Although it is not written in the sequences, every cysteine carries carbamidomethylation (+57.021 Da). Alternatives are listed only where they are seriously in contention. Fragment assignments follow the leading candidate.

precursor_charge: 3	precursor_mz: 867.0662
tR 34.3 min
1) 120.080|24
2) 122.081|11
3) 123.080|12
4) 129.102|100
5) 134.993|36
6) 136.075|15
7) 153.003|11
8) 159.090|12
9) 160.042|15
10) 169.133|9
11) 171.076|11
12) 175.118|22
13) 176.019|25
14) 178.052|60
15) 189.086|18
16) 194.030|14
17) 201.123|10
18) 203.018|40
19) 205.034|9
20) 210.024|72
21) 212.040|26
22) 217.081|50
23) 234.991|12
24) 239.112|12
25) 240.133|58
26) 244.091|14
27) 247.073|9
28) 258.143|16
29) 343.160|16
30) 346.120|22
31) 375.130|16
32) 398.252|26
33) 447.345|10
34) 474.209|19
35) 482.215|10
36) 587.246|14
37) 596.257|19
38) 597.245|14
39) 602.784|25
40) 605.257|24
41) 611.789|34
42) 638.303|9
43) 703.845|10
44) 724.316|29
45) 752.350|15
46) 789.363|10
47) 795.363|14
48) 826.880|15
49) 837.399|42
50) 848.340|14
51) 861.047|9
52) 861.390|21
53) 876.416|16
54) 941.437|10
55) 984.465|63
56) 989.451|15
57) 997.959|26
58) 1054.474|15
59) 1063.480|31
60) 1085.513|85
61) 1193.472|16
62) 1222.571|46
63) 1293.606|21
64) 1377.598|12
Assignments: 120.080 (imm(F)); 175.118 (y(1)); 189.086 (a(2)); 217.081 (b(2)); 239.112 (HT internal); 240.133 (EK-H2O internal); 244.091 (NE internal); 247.073 (MD internal); 258.143 (EK internal); 343.160 (NEV internal); 346.120 (b(3)); 375.130 (MNE internal); 474.209 (b(8)^2); 482.215 (y(3)); 587.246 (b(5)-H2O); 596.257 (y(4)); 597.245 (b(10)^2); 602.784 (y(9)-H2O^2); 605.257 (b(5)); 611.789 (y(9)^2); 638.303 (y(10)-H2O^2); 703.845 (y(11)^2); 724.316 (y(5)); 752.350 (y(12)-H2O^2); 826.880 (y(13)^2); 837.399 (y(6)); 848.340 (b(7)); 861.047 (precursor-H2O^3); 861.390 (precursor-NH3^3); 876.416 (y(14)^2); 984.465 (y(7)); 989.451 (y(16)-NH3^2); 997.959 (y(16)^2); 1054.474 (y(17)-H2O^2); 1063.480 (y(17)^2); 1085.513 (y(8)); 1193.472 (b(10)); 1222.571 (y(9)); 1293.606 (y(10)); 1377.598 (b(12))
First choice: TDEKMNEVMDLAHTFLQNFCR (confidence 99%)
Chemical formula: C110H171N31O36S3; Error: +3.9 ppm; Cleavages seen: 16 of 20; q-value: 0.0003; Protein match: Inositol 1,4,5-trisphosphate-gated calcium channel ITPR2 (Itpr2, Q9Z329); Species: Mus musculus; Measured neutral mass: 2598.177 Da

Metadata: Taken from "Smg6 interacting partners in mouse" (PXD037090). The sample material stems from Mus musculus. The sample: material: testis lysate; treatment: immunoprecipitation with anti-SMG7. Digested with trypsin. Acquisition details: instrument LTQ Orbitrap Elite, fragmentation HCD.